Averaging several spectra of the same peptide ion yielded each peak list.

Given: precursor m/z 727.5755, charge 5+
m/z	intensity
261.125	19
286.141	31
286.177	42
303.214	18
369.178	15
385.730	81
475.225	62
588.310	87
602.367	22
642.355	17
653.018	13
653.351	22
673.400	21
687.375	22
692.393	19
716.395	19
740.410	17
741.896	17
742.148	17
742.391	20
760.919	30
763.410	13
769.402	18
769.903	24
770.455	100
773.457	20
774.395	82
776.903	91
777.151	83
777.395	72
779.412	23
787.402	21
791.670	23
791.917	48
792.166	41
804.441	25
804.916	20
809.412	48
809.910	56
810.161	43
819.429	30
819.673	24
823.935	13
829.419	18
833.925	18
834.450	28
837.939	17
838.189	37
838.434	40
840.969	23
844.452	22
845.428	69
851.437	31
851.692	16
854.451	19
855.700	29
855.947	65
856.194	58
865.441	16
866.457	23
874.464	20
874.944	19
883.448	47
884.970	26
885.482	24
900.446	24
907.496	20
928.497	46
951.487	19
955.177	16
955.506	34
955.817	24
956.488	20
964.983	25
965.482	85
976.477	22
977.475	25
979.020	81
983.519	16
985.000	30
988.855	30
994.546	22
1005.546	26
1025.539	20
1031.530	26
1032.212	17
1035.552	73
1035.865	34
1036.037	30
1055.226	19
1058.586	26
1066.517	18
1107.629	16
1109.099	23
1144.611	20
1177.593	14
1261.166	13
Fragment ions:
303.214	y2 +RK
602.367	y5 +IAD
673.400	y6 +A
770.455	y7 +P
385.730	y7²⁺
907.496	y8 +H
994.546	y9 +S
1107.629	y10 +L
692.393	y12²⁺ +YL
760.919	y13²⁺ +H
834.450	y14²⁺ +F
884.970	y15²⁺ +T
928.497	y16²⁺ +S
979.020	y17²⁺ +T
653.018	y17³⁺
1035.552	y18²⁺ +L
1109.099	y19²⁺ +F
1144.611	y20²⁺ +A
763.410	y20³⁺
955.177	y26³⁺
988.855	y27³⁺ +T
1031.530	y28³⁺ +Q
1055.226	y29³⁺ +A
286.141	b3 +DVA
653.351	y17³⁺+i
885.482	y15²⁺+i
955.506	y26³⁺+i
1036.037	y18²⁺+i
Shortlist:
#1 DVAGQAQTGTGKTMAFLTSTFHYLLSHPAIADRK (99%)
Elemental formula: C161H253N45O49S
Monoisotopic mass: 3632.8410 Da
Source protein: ATP-dependent RNA helicase RhlB (rhlB, P0A8J8)
Residues: 48-81
Taxon: Escherichia coli
Order taken from the database: D1-A3, G4-Q5, G9-M14, Y23-L24, I30-D32, R33-K34

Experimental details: Species sampled: Escherichia coli. Fragmented using HCD.